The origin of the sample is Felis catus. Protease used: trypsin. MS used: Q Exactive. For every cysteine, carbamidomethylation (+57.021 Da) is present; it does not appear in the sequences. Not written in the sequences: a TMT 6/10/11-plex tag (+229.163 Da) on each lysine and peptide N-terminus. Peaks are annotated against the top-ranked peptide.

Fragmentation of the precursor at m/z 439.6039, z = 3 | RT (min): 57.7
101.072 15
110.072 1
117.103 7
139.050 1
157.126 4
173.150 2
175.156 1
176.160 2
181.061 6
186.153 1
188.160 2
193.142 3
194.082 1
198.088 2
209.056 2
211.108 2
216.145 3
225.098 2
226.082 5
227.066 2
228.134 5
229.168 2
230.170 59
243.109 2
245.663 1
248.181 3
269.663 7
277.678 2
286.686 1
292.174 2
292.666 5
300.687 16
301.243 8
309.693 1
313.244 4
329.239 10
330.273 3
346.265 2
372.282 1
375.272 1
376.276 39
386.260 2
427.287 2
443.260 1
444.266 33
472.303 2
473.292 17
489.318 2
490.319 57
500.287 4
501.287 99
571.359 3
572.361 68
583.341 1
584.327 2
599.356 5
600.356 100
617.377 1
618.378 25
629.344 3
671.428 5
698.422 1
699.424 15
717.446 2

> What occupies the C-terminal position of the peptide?
K, lysine.

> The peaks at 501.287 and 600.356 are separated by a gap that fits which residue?
Subtraction gives 99.069, which matches the residue mass of valine (V) (99.068).

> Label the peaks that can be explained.
y_1 376.276, y_2 490.319, y_2++ 245.663, y_3 618.378, y_3++ 309.693, y_4 717.446, b_1 329.239, b_2 444.266, b_3 501.287, b_4 600.356, b_5 699.424, a_1 301.243, a_3 473.292, a_4 572.361, a_5 671.428, internal VQ 228.134, internal QN 243.109, imm Q 101.072, tag ion 230.170

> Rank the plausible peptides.
VDGVVQNK
How sure: 99%
Lower-ranked matches: none close

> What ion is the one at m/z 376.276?
At m/z 376.276: y_1, corresponding to the last residue (K), charge 1+.

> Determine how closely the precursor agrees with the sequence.
m/z (calc) = 439.6028; error = +2.5 ppm.

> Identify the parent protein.
Ig kappa chain (A0A291NH26), residues 176 to 183; the same sequence is also encoded elsewhere (other genes: 37).